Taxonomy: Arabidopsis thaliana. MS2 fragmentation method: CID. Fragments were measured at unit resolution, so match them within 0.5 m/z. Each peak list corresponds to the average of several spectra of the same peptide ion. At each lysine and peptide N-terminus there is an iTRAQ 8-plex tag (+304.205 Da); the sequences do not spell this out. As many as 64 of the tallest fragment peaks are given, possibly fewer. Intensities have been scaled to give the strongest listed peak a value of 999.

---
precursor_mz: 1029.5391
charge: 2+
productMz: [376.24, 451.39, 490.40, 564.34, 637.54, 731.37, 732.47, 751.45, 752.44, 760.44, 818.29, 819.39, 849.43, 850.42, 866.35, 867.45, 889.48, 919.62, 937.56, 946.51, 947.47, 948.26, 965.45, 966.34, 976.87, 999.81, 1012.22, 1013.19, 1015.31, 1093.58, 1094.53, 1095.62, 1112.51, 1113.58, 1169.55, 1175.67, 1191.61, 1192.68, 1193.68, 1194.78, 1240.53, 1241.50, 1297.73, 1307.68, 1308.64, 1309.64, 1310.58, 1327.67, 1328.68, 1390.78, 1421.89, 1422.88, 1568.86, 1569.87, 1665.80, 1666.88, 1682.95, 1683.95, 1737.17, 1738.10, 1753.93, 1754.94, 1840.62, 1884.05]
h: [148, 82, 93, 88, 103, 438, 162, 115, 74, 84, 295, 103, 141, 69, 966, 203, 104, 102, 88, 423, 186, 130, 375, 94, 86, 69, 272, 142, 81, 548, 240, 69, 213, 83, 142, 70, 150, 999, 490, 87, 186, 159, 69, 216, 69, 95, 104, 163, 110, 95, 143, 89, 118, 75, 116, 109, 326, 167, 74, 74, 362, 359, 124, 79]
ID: ANFNDVFGASPQLFAR
Conf.: 99%
Other contenders: none close
PTMs: only the fixed ones; Formula: C87[13C]7H140N25[15N]O26; Monoisotopic mass: 2057.0637 Da; Bond coverage: 11 of 15; Protein match: Galactokinase (GAL1, Q9SEE5); Residues: 37-52; Organism: Arabidopsis thaliana
Annotated peaks:
| m/z | ion |
|---|---|
| 731.37 | y6 |
| 889.48 | y8 |
| 946.51 | y9 |
| 1093.58 | y10 |
| 1192.68 | y11 |
| 1307.68 | y12 |
| 1421.89 | y13 |
| 1568.86 | y14 |
| 1682.95 | y15 |
| 376.24 | b1 |
| 490.40 | b2 |
| 637.54 | b3 |
| 751.45 | b4 |
| 866.35 | b5 |
| 965.45 | b6 |
| 1112.51 | b7 |
| 1169.55 | b8 |
| 1240.53 | b9 |
| 1327.67 | b10 |
| 1884.05 | b15 |
| 1175.67 | y11-NH3 |
| 849.43 | b5-NH3 |
| 1309.64 | b10-H2O |
| 1310.58 | b10-NH3 |
| 937.56 | a6 |
| 1665.80 | b13 or y15-NH3 |
| 732.47 | y6 13C |
| 850.42 | b5-NH3 13C |
| 867.45 | b5 13C |
| 966.34 | b6 13C |
| 1113.58 | b7 13C |
| 1193.68 | y11 13C |
| 1241.50 | b9 13C |
| 1308.64 | y12 13C |
| 1328.68 | b10 13C |
| 1422.88 | y13 13C |
| 1569.87 | y14 13C |
| 1683.95 | y15 13C |